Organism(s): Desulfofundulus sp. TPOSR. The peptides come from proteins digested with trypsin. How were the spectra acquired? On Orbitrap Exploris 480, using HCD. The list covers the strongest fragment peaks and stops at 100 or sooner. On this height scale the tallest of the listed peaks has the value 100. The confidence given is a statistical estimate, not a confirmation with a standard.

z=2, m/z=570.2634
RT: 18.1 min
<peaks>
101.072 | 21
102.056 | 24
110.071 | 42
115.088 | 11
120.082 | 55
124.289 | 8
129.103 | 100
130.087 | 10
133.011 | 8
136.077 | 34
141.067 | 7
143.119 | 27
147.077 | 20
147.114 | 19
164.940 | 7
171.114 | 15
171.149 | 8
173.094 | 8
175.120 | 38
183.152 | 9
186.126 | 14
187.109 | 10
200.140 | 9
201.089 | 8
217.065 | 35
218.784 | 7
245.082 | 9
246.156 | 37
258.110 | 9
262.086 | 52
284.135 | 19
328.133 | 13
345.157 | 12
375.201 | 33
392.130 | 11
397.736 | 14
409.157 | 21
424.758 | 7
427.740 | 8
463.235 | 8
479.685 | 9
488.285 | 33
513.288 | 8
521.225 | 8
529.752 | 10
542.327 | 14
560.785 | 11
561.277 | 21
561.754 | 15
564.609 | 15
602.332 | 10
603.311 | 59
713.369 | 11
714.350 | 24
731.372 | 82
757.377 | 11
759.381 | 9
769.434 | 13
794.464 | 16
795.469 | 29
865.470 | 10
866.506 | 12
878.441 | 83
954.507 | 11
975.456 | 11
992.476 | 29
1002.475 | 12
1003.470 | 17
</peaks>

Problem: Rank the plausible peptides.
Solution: M(ox)NFQDIEAR
Certainty: 0.99

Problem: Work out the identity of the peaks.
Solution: 101.072: imm(Q) | 102.056: imm(E) | 120.082: imm(F) | 173.094: int. EA-CO | 175.120: y1 | 201.089: int. EA | 246.156: y2 | 262.086: b2 | 345.157: b3-CH4SO | 375.201: y3 | 392.130: b3-NH3 | 409.157: b3 | 488.285: y4 | 561.754: prec-NH3++ | 603.311: y5 | 714.350: y6-NH3 | 731.372: y6 | 878.441: y7 | 975.456: y8-NH3 | 992.476: y8

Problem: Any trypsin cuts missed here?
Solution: None present.

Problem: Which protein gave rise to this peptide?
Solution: Uncharacterized protein (SAMN02745219_02629, A0A1M6JJZ0, Desulfofundulus thermosubterraneus), residues 345 to 353; number of other genes with the same peptide: 1.